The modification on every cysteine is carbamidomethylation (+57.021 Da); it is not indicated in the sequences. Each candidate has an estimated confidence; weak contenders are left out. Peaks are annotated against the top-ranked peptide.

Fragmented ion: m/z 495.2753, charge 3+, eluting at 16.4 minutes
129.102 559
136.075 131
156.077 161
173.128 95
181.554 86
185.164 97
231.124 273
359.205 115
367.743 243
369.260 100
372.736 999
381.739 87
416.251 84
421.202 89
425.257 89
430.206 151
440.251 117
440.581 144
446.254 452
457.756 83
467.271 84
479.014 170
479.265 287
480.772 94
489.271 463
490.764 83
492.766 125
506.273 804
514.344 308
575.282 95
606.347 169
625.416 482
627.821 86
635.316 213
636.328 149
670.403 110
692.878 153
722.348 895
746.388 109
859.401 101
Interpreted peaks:
m/z 506.273: y4
m/z 635.316: y5
m/z 722.348: y6
m/z 859.401: y7
m/z 430.206: y7^2+
m/z 692.878: y11^2+
m/z 369.260: b3
m/z 625.416: b5
m/z 381.739: b6^2+
m/z 425.257: b7^2+
m/z 421.202: y7-H2O^2+
m/z 627.821: y10-NH3^2+
m/z 372.736: b6-H2O^2+
m/z 416.251: b7-H2O^2+
m/z 480.772: b8-H2O^2+
m/z 185.164: a2
m/z 489.271: precursor-H2O^3+
Best candidate: VLRQKHSEPSRF
Probability correct: 99%
Mods: none | Elemental formula: C65H106N22O18 | Precursor mass error: -1.0 ppm | Explained intensity: 55% | Cleavages seen: 6 of 11 | Source protein: Neurofilament light polypeptide (NEFL, P07196) | Position in protein: 124-135 | Order not fixed by the main ion series: L2-R3, Q4-K5, P9-F12

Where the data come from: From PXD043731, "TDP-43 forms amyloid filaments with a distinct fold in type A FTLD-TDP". The analysed material came from Homo sapiens. Proteolysis was carried out with chymotrypsin. For these measurements the instrument was Orbitrap Eclipse and fragmentation was done by HCD.